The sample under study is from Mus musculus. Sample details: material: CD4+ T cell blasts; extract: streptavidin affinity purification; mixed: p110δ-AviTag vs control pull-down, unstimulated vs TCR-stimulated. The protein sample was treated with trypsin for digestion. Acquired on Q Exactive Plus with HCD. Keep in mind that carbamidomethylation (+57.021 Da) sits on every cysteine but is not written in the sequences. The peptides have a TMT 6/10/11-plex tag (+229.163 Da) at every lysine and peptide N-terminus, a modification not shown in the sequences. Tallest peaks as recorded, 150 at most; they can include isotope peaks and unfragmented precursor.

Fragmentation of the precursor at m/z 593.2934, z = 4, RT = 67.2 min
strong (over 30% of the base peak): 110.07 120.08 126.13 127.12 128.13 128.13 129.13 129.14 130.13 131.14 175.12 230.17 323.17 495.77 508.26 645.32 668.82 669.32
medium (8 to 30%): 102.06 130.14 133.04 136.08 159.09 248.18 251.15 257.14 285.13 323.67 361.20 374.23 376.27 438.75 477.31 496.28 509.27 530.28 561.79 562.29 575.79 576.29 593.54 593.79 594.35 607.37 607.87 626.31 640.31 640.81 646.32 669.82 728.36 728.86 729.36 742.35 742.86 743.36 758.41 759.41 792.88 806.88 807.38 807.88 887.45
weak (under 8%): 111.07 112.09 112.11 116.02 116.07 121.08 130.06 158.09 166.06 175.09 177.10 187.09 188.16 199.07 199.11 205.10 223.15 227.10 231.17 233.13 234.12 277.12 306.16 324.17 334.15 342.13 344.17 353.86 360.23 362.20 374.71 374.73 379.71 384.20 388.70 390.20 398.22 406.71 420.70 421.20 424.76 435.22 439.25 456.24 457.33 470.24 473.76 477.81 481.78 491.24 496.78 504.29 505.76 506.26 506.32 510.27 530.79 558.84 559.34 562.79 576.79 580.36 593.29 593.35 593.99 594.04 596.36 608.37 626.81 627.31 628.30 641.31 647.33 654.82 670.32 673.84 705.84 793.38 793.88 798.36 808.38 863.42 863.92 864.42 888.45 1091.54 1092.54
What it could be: {"CKENCEGFELHFWR": "confident, 99%"}
PTMs: only the fixed ones
Chemical formula: C100[13C]8H158N26[15N]2O28S2
Calculated mass: 2369.1451 Da
Explained intensity: 77%
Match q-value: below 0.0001
Order taken from the database: none
Fragment assignments:
mz,ion
102.06,imm E
110.07,imm H
111.07,imm H isotope
112.09,imm R-NH3
120.08,imm F
121.08,imm F isotope
126.13,tag reporter
127.12,tag reporter
128.13,tag reporter
128.13,tag reporter
129.13,tag reporter
129.14,tag reporter
130.13,tag reporter
130.14,tag reporter
131.14,tag reporter
133.04,imm C(cam)
158.09,y1-NH3
159.09,imm W
175.12,y1
177.10,int GF-CO
205.10,int GF
223.15,int LH-CO
230.17,whole tag
231.17,whole tag isotope
251.15,int LH
257.14,int HF-CO
277.12,int FE
285.13,int HF
306.16,int FW-CO
323.17,y4++
323.67,y4++ isotope
324.17,y4++ 2nd isotope
334.15,int FW
344.17,y2-NH3
361.20,y2
362.20,y2 isotope
374.23,b2++
374.73,b2++ isotope
379.71,y5++
390.20,b1
398.22,int LHF
435.22,y6-H2O++
438.75,b3++
439.25,b3++ isotope
491.24,y3-NH3
495.77,b4++
496.28,b4++ isotope
496.78,b4++ 2nd isotope
508.26,y3
509.27,y3 isotope
510.27,y3 2nd isotope
575.79,b5++
576.29,b5++ isotope
576.79,b5++ 2nd isotope
627.31,y4-H2O
628.30,y4-NH3
640.31,b6++
640.81,b6++ isotope
641.31,b6++ 2nd isotope
645.32,y4
646.32,y4 isotope
647.33,y4 2nd isotope
668.82,b7++
669.32,b7++ isotope
669.82,b7++ 2nd isotope
670.32,b7++ 3rd isotope
742.35,b8++
742.86,b8++ isotope
743.36,b8++ 2nd isotope
758.41,y5
759.41,y5 isotope
798.36,b9-NH3++
806.88,b9++
807.38,b9++ isotope
807.88,b9++ 2nd isotope
808.38,b9++ 3rd isotope
863.42,b10++
863.92,b10++ isotope
864.42,b10++ 2nd isotope
887.45,y6
888.45,y6 isotope
1091.54,y8
1092.54,y8 isotope